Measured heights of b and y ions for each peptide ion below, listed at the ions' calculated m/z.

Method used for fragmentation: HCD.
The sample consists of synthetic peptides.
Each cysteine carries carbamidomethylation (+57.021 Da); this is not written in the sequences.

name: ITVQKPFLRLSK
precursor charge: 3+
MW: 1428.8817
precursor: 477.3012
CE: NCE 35
MZ         I(rel)     ion
================================
147.1128   29         y(1)
215.1390   28         b(2)
234.1448   5          y(2)
430.7713   12         y(7)(2+)
494.8188   18         y(8)(2+)
503.3300   5          y(4)
558.8480   7          y(9)(2+)
608.3823   20         y(10)(2+)
658.9061   48         y(11)(2+)
763.4825   6          y(6)
860.5353   100        y(7)
988.6302   19         y(8)
1116.6888  6          y(9)

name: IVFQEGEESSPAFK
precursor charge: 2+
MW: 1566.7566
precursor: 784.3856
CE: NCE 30
MZ         I(rel)     ion
================================
147.1128   14         y(1)
213.1598   77         b(2)
360.2282   8          b(3)
462.2711   65         y(4)
549.3031   16         y(5)
617.3293   11         b(5)
636.3351   25         y(6)
678.3093   11         y(12)(2+)
765.3777   22         y(7)
894.4203   11         y(8)
951.4418   100        y(9)
1080.4844  85         y(10)
1208.5430  15         y(11)
1355.6113  43         y(12)

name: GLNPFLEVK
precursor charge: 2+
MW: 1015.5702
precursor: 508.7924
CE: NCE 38
MZ         I(rel)     ion
================================
147.1128   55         y(1)
171.1128   74         b(2)
246.1812   51         y(2)
285.1557   11         b(3)
366.7182   32         y(6)(2+)
375.2238   30         y(3)
488.3079   47         y(4)
635.3763   35         y(5)
732.4291   100        y(6)
846.4720   27         y(7)

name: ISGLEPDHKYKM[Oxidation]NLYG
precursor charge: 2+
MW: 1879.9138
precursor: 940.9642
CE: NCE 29
MZ         I(rel)     ion
================================
239.1026   17         y(2)
258.1448   50         b(3)
371.2289   26         b(4)
500.2715   40         b(5)
691.3321   60         y(11)(2+)
765.3745   32         b(13)(2+)
821.9165   100        b(14)(2+)
840.9061   33         y(14)(2+)
903.4482   78         b(15)(2+)
1169.5771  20         y(9)
1381.6569  52         y(11)

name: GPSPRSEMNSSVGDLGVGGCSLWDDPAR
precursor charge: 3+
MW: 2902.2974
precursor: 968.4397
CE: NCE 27
MZ         I(rel)     ion
================================
175.1190   19         y(1)
343.2088   95         y(3)
458.2358   30         y(4)
565.7484   7          b(11)(2+)
573.2627   28         y(5)
582.2994   4          b(6)
695.3145   9          y(13)(2+)
701.3068   35         b(14)(2+)
751.8564   7          y(14)(2+)
757.8488   12         b(15)(2+)
759.3420   42         y(6)
786.3596   25         b(16)(2+)
842.3825   6          b(8)
864.4045   7          b(18)(2+)
872.4261   18         y(7)
956.4254   15         b(9)
959.4581   33         y(8)
1043.4575  12         b(10)
1119.4888  16         y(9)
1130.4895  14         b(11)
1176.5103  25         y(10)
1229.5579  15         b(12)
1233.5317  100        y(11)
1332.6001  14         y(12)
1389.6216  44         y(13)
1401.6063  15         b(14)
1514.6904  8          b(15)
1571.7118  9          b(16)

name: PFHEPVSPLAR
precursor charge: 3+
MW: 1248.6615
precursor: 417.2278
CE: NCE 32
MZ         I(rel)     ion
================================
175.1190   17         y(1)
180.1237   1          y(3)(2+)
191.5973   1          b(3)(2+)
228.6501   37         y(4)(2+)
245.1284   2          b(2)
246.1561   15         y(2)
256.1186   6          b(4)(2+)
272.1661   5          y(5)(2+)
304.6450   100        b(5)(2+)
354.1792   4          b(6)(2+)
359.2401   29         y(3)
370.2267   2          y(7)(2+)
382.1874   19         b(3)
397.6952   4          b(7)(2+)
446.2216   1          b(8)(2+)
456.2929   95         y(4)
511.2299   48         b(4)
543.3250   77         y(5)
608.2827   11         b(5)
642.3933   7          y(6)
707.3511   5          b(6)
739.4461   7          y(7)
794.3832   2          b(7)
868.4887   1          y(8)

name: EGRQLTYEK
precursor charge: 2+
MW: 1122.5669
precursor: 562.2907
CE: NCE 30
MZ         I(rel)     ion
================================
147.1128   75         y(1)
276.1554   34         y(2)
343.1850   8          b(6)(2+)
424.7167   4          b(7)(2+)
439.2187   24         y(3)
471.2310   9          b(4)
489.2380   4          b(8)(2+)
497.7694   41         y(8)(2+)
540.2664   24         y(4)
584.3151   16         b(5)
685.3628   48         b(6)
848.4261   70         b(7)
977.4687   100        b(8)

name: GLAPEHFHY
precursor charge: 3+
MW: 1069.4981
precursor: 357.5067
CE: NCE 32
MZ         I(rel)     ion
================================
171.1128   26         b(2)
182.0812   39         y(1)
302.1373   9          y(4)(2+)
319.1401   100        y(2)
415.1850   46         y(6)(2+)
450.7036   6          y(7)(2+)
466.2085   27         y(3)
603.2674   23         y(4)
732.3100   25         y(5)

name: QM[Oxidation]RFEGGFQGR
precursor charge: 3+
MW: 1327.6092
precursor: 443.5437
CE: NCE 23
MZ         I(rel)     ion
================================
175.1190   4          y(1)
180.6031   7          y(3)(2+)
216.6048   1          b(3)(2+)
232.1404   46         y(2)
254.1373   32         y(4)(2+)
276.1013   3          b(2)
282.6481   14         y(5)(2+)
290.1390   3          b(4)(2+)
311.1588   19         y(6)(2+)
354.6603   16         b(5)(2+)
360.1990   100        y(3)
383.1711   4          b(6)(2+)
411.6818   4          b(7)(2+)
432.2024   14         b(3)
485.2160   3          b(8)(2+)
507.2674   41         y(4)
527.2649   27         y(9)(2+)
564.2889   41         y(5)
577.7560   1          b(10)(2+)
600.7826   25         y(10)(2+)
621.3104   99         y(6)
708.3134   5          b(5)
750.3529   13         y(7)
765.3348   3          b(6)
822.3563   6          b(7)
969.4247   2          b(8)

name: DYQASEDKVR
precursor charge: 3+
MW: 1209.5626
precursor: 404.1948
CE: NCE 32
MZ         I(rel)     ion
================================
175.1190   100        y(1)
259.1583   17         y(4)(2+)
274.1874   41         y(2)
279.0975   12         b(2)
367.1956   74         y(6)(2+)
402.2823   54         y(3)
402.7141   44         y(7)(2+)
407.1561   8          b(3)
517.3093   72         y(4)
646.3519   38         y(5)
733.3839   69         y(6)
804.4210   25         y(7)

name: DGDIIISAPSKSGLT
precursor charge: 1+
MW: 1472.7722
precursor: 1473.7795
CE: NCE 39
MZ         I(rel)     ion
================================
173.0557   8          b(2)
288.0826   100        b(3)
401.1667   56         b(4)
505.2980   10         y(5)
514.2507   14         b(5)
592.3301   5          y(6)
627.3348   1          b(6)
689.3828   15         y(7)
760.4199   2          y(8)

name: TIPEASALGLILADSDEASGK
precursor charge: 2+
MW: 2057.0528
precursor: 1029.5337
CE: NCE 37
MZ         I(rel)     ion
================================
147.1128   18         y(1)
204.1343   43         y(2)
215.1390   16         b(2)
291.1663   100        y(3)
312.1918   3          b(3)
362.2034   81         y(4)
491.2460   68         y(5)
512.2715   3          b(5)
606.2729   32         y(6)
693.3050   99         y(7)
808.3319   58         y(8)
879.3690   92         y(9)
992.4531   91         y(10)
1105.5371  48         y(11)
1218.6212  14         y(12)
1275.6427  68         y(13)
1388.7268  25         y(14)
1459.7639  9          y(15)
1546.7959  10         y(16)
1617.8330  4          y(17)
1843.9283  5          y(19)

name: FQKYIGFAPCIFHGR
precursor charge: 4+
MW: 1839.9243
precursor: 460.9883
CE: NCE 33
MZ         I(rel)     ion
================================
175.1190   12         y(1)
185.1033   2          y(3)(2+)
232.1404   13         y(2)
258.6375   3          y(4)(2+)
276.1343   14         b(2)
296.1499   17         y(7)(3+)
315.1795   2          y(5)(2+)
369.1993   22         y(3)
369.2027   22         b(6)(2+)
395.1949   14         y(6)(2+)
404.2292   4          b(3)
443.7213   100        y(7)(2+)
479.2398   14         y(8)(2+)
516.2678   46         y(4)
567.2925   18         b(4)
629.3518   38         y(5)
637.8268   1          y(11)(2+)
680.3766   5          b(5)
737.3981   6          b(6)
789.3824   37         y(6)
886.4352   34         y(7)
955.5036   2          b(8)
957.4724   6          y(8)
1161.5623  2          y(10)